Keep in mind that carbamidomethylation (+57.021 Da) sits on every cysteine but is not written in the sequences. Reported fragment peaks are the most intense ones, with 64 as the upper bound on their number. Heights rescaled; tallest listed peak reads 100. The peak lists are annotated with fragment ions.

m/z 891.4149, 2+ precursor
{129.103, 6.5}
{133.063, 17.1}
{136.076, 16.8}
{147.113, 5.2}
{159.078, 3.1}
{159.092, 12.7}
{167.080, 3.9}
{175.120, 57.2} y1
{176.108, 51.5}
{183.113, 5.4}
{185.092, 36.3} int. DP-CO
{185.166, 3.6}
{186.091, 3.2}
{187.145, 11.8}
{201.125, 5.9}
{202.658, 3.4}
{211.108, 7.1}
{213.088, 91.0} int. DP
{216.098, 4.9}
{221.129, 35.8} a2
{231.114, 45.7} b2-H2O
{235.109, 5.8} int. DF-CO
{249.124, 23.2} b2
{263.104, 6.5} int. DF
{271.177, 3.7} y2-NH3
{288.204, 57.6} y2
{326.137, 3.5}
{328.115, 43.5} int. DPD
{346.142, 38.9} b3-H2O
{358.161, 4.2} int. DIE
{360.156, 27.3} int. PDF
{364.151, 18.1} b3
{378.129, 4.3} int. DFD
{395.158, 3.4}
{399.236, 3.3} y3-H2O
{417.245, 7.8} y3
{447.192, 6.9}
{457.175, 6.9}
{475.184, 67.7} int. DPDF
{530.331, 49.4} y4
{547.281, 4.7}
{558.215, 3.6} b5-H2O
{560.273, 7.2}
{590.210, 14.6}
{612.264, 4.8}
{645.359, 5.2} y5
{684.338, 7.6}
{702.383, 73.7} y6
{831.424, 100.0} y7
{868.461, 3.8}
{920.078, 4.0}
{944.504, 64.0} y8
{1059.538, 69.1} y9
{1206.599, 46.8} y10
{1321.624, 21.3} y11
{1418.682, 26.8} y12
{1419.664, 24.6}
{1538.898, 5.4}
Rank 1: FTDPDFDIEGDLEIR
Confidence: very strong, 99%
Elemental formula: C79H116N18O29
Theoretical neutral mass: 1780.8156 Da
Mass error: -0.2 ppm
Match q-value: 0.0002
From protein: Calpain catalytic domain-containing protein (SMACR_04079, A0A8S8ZMG9)
Protein positions: 93-107
Organism: Sordaria macrospora
Neutral mass: 1780.815 Da
Order not fixed by the main ion series: F1-T2

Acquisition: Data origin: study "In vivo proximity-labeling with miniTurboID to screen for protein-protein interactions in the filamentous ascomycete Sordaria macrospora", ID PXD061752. Species of origin: Sordaria macrospora. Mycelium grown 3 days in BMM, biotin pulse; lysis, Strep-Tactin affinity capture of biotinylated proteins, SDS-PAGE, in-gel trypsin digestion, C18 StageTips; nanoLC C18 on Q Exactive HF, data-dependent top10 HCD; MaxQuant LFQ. Protein cleavage by trypsin. The peptides were measured on Q Exactive HF. Note that fragments of known charge are reported as if singly charged.